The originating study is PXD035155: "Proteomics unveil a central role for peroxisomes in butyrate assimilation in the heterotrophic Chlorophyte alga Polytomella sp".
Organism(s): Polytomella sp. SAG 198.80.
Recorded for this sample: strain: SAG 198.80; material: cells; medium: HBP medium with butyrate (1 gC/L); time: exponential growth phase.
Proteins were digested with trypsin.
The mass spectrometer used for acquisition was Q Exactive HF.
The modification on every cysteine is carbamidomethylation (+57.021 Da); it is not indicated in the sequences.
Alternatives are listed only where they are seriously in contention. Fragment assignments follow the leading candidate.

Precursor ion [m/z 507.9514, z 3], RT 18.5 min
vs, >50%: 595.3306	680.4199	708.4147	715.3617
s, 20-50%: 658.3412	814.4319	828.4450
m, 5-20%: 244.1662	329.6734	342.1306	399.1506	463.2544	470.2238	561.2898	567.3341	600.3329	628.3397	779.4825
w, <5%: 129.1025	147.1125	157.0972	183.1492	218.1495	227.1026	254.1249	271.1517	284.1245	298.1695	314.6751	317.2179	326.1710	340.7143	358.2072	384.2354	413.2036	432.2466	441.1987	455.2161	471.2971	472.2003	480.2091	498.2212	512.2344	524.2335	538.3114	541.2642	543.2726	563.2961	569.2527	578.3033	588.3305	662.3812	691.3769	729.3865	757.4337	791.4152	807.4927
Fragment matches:
- y1, 147.1125
- y2, 218.1495
- y3, 317.2179
- y4, 432.2466
- y5, 561.2898
- y6, 658.3412
- y6++, 329.6734
- y7, 715.3617
- y8, 814.4319
- b2, 271.1517
- b3, 384.2354
- b5, 538.3114
- b6, 595.3306
- b6++, 298.1695
- b7, 708.4147
- b8, 807.4927
- y1-H2O, 129.1025
- y5-H2O, 543.2726
- b2-NH3, 254.1249
- b6-NH3, 578.3033
- a6, 567.3341
- a7, 680.4199
- internal VG, 157.0972
- internal PE, 227.1026
- internal GPE, 284.1245
- internal PED, 342.1306
- internal GPED, 399.1506
- internal PEDV, 441.1987
- internal PEDVA, 512.2344
First choice: NRIPGGIVGPEDVAK
Assignment confidence: confident, 99%
Not ruled out: none
Elemental formula: C66H112N20O21 | Calculated mass: 1520.8311 Da | Mass error: +0.8 ppm | Matched intensity: 81% | Backbone bonds with an ion: 12 of 14 | Precursor neutral mass: 1520.832 Da | Order not shown by the fragments: N1-R2, P4-G5